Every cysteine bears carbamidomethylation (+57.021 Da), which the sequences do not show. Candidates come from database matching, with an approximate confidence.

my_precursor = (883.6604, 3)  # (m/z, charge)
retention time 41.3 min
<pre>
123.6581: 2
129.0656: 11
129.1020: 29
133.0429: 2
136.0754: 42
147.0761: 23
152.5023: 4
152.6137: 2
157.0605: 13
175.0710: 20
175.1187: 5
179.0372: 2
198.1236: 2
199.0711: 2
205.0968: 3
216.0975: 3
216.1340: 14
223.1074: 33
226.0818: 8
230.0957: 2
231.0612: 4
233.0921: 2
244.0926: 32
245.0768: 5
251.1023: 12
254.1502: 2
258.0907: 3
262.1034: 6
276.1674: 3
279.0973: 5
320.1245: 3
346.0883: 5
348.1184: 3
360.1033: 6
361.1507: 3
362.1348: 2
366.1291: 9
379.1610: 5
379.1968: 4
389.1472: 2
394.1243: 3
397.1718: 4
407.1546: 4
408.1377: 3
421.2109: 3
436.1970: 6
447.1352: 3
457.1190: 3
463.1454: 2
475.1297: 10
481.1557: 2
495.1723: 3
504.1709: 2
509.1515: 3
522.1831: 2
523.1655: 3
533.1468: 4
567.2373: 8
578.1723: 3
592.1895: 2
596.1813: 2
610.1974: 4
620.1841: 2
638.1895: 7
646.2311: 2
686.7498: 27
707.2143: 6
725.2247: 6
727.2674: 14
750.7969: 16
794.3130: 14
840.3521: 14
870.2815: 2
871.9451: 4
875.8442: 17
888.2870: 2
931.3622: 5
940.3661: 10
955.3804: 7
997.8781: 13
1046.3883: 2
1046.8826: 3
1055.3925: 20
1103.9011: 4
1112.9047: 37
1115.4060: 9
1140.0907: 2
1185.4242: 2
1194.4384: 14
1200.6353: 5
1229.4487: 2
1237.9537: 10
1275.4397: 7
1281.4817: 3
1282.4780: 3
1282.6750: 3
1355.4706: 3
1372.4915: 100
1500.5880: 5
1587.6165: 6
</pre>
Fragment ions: 175.12 (y1 +R); 276.17 (y2 +T); 436.20 (y3 +C); 567.24 (y4 +M); 727.27 (y5 +C); 840.35 (y6 +L); 955.38 (y7 +D); 1115.41 (y8 +C); 1275.44 (y9 +C); 1372.49 (y10 +P); 686.75 (y10++); 1500.59 (y11 +K); 750.80 (y11++); 1587.62 (y12 +S); 794.31 (y12++); 875.84 (y13++ +Y); 940.37 (y14++ +E); 997.88 (y15++ +D); 1055.39 (y16++ +D); 1112.90 (y17++ +D); 1194.44 (y18++ +Y); 175.07 (b2 +SS); 262.10 (b3 +S); 1355.47 (y10-NH3); 931.36 (y14-H2O++); 1046.39 (y16-H2O++); 1046.88 (y16-NH3++); 1103.90 (y17-H2O++); 1185.42 (y18-H2O++); 1229.45 (y19-NH3++); 157.06 (b2-H2O); 244.09 (b3-H2O); 407.15 (b4-H2O); 522.18 (b5-H2O); 147.08 (a2); 198.12 (internal SK-H2O); 216.13 (internal SK); 223.11 (internal SY-CO); 230.10 (internal PC-CO); 231.06 (internal DD); 233.09 (internal SY-H2O); 245.08 (internal DE); 251.10 (internal SY); 258.09 (internal PC); 279.10 (internal YD); 346.09 (internal DDD); 348.12 (internal SYD-H2O); 360.10 (internal DDE); 366.13 (internal SYD); 379.20 (internal YSK); 389.15 (internal CDL); 394.12 (internal YDD); 408.14 (internal DEY); 475.13 (internal DDDE); 481.16 (internal SYDD); 495.17 (internal DEYS); 509.15 (internal YDDD); 523.17 (internal DDEY); 533.15 (internal PCCD); 646.23 (internal PCCDL); 133.04 (immonium C(cam)); 136.08 (immonium Y)
Candidate: SSSYDDDEYSKPCCDLCMCTR (very high)
Formula: C103H157N29O43S5 | Backbone bonds with an ion: 19 of 20 | Neutral mass: 2647.959 Da | Peptide ends: one end was not made by the enzyme

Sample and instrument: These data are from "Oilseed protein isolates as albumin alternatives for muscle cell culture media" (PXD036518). Sample details: organism: Glycine max; material: soybean protein isolate; extract: alkaline extraction, acid precipitation, soluble at pH 7.2, ultrafiltration 3 kDa. Protein cleavage by trypsin. Tandem mass spectra were obtained on Orbitrap Exploris 480 by means of HCD fragmentation.